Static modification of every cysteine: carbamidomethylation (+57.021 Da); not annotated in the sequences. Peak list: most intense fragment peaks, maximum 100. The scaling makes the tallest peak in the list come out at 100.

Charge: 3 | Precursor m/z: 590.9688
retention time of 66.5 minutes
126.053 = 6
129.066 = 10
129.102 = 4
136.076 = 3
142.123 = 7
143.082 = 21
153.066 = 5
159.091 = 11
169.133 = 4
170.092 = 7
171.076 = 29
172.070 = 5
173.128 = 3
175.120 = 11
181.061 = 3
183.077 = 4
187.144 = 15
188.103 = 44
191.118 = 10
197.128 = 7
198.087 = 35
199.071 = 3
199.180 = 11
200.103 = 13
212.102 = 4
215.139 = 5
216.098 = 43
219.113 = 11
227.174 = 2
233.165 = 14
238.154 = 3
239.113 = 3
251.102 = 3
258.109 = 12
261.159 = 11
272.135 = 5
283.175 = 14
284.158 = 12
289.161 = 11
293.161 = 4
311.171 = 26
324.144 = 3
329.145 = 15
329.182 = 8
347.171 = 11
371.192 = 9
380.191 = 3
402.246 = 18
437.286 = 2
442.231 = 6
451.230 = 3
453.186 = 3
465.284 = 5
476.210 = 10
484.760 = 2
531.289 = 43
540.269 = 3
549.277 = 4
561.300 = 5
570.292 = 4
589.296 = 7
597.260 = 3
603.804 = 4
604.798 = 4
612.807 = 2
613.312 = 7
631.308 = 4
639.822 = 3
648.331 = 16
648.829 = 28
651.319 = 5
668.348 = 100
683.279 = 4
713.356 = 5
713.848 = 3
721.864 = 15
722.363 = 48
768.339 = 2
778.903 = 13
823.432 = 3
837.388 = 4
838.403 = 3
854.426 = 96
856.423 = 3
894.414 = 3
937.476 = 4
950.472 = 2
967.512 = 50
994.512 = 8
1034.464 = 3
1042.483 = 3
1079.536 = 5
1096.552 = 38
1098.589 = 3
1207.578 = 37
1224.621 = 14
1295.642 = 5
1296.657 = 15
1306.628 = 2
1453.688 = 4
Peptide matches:
* NTIFAQELWHEINR (very strong)
Modified residues: none
Formula: C80H119N23O23
Theoretical neutral mass: 1769.8849 Da
Bonds covered: 12 of 13
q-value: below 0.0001
Protein: Mediator of RNA polymerase II transcription subunit 17 (MED17, A0A8S8ZSG4)
Position in protein: 285-298
Taxon: Sordaria macrospora
Neutral mass: 1769.885 Da
Interpreted peaks:
668.348 y5
854.426 y6
967.512 y7
188.103 a2
531.289 y4
216.098 b2
1096.552 y8
1207.578 y9-NH3
198.087 b2-H2O
311.171 b3-H2O
402.246 y3
648.331 y10^2
329.145 internal AQE
187.144 internal TI-CO
721.864 y11^2
233.165 internal IF-CO
1224.621 y9
200.103 internal AQ
258.109 internal QE
175.120 y1
159.091 Imm-W
347.171 internal FAQ
289.161 y2
219.113 internal FA
261.159 internal IF
191.118 internal FA-CO
371.192 internal QEL
329.182 b3
197.128 internal TI-H2O
442.231 internal AQEL
1295.642 y10
215.139 internal TI
651.319 y5-NH3
1079.536 y8-NH3
713.356 y11-NH3^2
272.135 y2-NH3
603.804 y9-H2O^2
639.822 y10-NH3^2
540.269 y8-NH3^2
324.144 internal WH
199.071 b2-NH3
380.191 internal HEI
453.186 internal WHE
612.807 y9^2

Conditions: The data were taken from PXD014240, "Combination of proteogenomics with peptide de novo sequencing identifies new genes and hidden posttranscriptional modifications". Source species: Sordaria macrospora. Sample details: strain: R19027 (wild type); genotype: wild type; genome: PRJNA391581; material: mycelium; time: 7 days; medium: BMM liquid medium; method: trypsin digestion, pH 8. Protein digestion was performed with trypsin.